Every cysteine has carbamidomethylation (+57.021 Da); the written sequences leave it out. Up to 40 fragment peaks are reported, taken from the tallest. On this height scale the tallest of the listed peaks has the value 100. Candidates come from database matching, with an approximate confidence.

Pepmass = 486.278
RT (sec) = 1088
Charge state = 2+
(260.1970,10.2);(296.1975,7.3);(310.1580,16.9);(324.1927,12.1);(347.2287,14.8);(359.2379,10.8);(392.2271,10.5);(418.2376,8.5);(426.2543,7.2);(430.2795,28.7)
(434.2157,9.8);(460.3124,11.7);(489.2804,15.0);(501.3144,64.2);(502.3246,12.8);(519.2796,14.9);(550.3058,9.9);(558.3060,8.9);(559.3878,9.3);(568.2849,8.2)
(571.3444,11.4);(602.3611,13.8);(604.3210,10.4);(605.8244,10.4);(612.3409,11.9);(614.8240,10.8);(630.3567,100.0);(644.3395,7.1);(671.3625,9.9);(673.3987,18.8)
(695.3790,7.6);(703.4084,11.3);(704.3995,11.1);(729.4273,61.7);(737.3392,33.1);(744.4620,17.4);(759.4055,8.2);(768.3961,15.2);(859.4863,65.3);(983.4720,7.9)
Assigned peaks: 359.2379 (y3 +LAR) | 430.2795 (y4 +A) | 501.3144 (y5 +A) | 630.3567 (y6 +E) | 729.4273 (y7 +V) | 612.3409 (y6-H2O) | 324.1927 (b3-H2O)
Peptide candidates:
* ELVEAALAR	99%
Mods: none | Formula: C42H74N12O14 | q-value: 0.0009 | Protein match: Methionine--tRNA ligase (metG, Q1D8K2) | Location: 418-426 | Organism: Myxococcus xanthus | Precursor neutral mass: 970.541 Da | Stretches of unproven order: E1-L2, L7-R9
Apparently also in the isolation window: LDGQVISIK (2+, m/z 486.79): 260.1970 (y2) | 347.2287 (y3) | 460.3124 (y4) | 744.4620 (y7) | 859.4863 (y8)

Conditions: Biological source: Myxococcus xanthus. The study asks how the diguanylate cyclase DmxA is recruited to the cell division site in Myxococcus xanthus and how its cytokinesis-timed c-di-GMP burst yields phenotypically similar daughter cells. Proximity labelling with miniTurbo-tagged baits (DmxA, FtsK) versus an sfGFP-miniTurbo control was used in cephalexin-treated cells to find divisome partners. Experimental condition: material: cells; treatment: biotin 100 µM and cephalexin 35 µg/ml; time: 4 h; medium: 1% CTT liquid medium; extract: streptavidin enrichment of biotinylated proteins, on-bead tryptic digest. Cleavage enzyme: trypsin. Fragment spectra were generated by HCD and measured on Orbitrap Exploris 480.